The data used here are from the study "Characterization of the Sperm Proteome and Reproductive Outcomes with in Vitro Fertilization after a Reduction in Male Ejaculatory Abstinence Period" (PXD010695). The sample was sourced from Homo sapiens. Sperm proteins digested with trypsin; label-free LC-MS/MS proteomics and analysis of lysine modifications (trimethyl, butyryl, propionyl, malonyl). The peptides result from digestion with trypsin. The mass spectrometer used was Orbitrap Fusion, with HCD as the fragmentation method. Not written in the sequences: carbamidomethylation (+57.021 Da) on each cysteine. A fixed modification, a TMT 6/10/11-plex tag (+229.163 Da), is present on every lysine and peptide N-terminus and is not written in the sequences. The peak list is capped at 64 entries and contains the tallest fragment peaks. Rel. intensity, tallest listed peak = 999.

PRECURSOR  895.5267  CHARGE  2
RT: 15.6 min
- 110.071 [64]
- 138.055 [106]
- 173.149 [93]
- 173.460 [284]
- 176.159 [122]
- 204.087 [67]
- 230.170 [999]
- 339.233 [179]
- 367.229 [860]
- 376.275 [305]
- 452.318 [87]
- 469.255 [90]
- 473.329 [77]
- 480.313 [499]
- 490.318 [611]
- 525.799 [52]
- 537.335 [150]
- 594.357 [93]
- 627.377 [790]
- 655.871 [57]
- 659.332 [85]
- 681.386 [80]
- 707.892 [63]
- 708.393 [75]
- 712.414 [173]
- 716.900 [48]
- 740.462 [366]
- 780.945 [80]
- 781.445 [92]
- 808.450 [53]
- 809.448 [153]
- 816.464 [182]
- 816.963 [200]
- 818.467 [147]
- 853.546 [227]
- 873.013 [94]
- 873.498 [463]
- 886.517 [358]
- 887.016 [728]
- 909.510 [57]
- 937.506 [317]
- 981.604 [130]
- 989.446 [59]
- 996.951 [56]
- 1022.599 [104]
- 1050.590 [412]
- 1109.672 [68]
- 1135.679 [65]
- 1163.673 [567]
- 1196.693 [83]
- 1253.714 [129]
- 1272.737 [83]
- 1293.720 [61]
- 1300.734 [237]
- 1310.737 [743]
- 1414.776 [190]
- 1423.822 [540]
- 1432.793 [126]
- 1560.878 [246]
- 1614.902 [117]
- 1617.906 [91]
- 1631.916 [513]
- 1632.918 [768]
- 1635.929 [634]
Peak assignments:
m/z 230.170: tag ion
m/z 367.229: b1
m/z 627.377: y3
m/z 1310.737: y10
m/z 887.016: parent-NH3++
m/z 490.318: y2
m/z 1163.673: b9
m/z 1423.822: y11
m/z 480.313: b2
m/z 1050.590: b8
m/z 740.462: y4
m/z 886.517: parent-H2O++
m/z 937.506: b7
m/z 376.275: y1
m/z 1300.734: b10
m/z 853.546: y5
m/z 1414.776: b11
m/z 339.233: a1
m/z 712.414: y11++
m/z 809.448: b6
m/z 537.335: b3
m/z 981.604: y6
m/z 1253.714: y9
m/z 1022.599: a8
m/z 594.357: b4
m/z 469.255: b7++
m/z 452.318: a2
m/z 1196.693: y8
m/z 1272.737: a10
m/z 681.386: b5
m/z 708.393: b11++ 13C
m/z 1109.672: y7
m/z 1135.679: a9
m/z 110.071: imm H
m/z 707.892: b11++
m/z 1293.720: y10-NH3
m/z 655.871: y10++
m/z 909.510: a7
m/z 525.799: b8++
Peptide call: HLGGSQQLLHNK - confident, 99%
Explained intensity: 69%
Organism: Homo sapiens
Measured neutral mass: 1789.039 Da
Stretches of unproven order: none